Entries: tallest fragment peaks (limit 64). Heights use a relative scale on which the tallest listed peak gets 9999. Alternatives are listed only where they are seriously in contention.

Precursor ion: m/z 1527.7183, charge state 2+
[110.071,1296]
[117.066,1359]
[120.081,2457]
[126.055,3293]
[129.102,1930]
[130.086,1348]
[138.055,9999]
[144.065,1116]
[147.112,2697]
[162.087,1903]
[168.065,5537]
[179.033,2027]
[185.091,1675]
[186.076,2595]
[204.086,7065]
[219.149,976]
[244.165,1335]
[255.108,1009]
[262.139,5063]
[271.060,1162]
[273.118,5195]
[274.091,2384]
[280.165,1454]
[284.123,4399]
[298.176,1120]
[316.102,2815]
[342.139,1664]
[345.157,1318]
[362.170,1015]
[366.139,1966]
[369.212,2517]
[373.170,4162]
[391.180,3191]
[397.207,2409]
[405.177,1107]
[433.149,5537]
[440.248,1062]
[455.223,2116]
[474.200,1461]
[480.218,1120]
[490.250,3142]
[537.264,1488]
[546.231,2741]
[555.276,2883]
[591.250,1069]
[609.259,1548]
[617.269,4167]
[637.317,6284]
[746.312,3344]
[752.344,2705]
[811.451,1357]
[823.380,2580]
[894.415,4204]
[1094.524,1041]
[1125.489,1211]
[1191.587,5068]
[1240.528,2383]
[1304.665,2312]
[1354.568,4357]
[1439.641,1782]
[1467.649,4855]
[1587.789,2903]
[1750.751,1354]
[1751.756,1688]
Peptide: (cam)-SQC(cam)LAEIEHDNIPADLPSIAADFVEDK (moderate)
Peak labels: imm H at 110.071 | a1 at 117.066 | imm F at 120.081 | y1-H2O at 129.102 | y1-NH3 at 130.086 | y1 at 147.112 | PS internal at 185.091 | b2-H2O at 255.108 | y2 at 262.139 | b2 at 273.118 | LPS-H2O internal at 280.165 | PAD internal at 284.123 | LPS internal at 298.176 | C(cam)LA internal at 345.157 | DFV internal at 362.170 | PSIA internal at 369.212 | y3-H2O at 373.170 | y3 at 391.180 | IPAD internal at 397.207 | AADF internal at 405.177 | b3 at 433.149 | PSIAA internal at 440.248 | C(cam)LAE internal at 474.200 | HDNI internal at 480.218 | y4 at 490.250 | b4 at 546.231 | PSIAAD internal at 555.276 | b5 at 617.269 | y5 at 637.317 | b6 at 746.312 | y6 at 752.344 | y7 at 823.380 | y8 at 894.415 | y10 at 1094.524 | b9 at 1125.489 | y11 at 1191.587 | b10 at 1240.528 | y12 at 1304.665 | b11 at 1354.568 | b12 at 1467.649 | y15 at 1587.789 | b15 at 1750.751 | b15 isotope at 1751.756

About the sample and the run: Sample species: Rattus norvegicus. Sample conditions: method: nanoLC-MS/MS, data-dependent acquisition, label-free. Digestion protease: trypsin.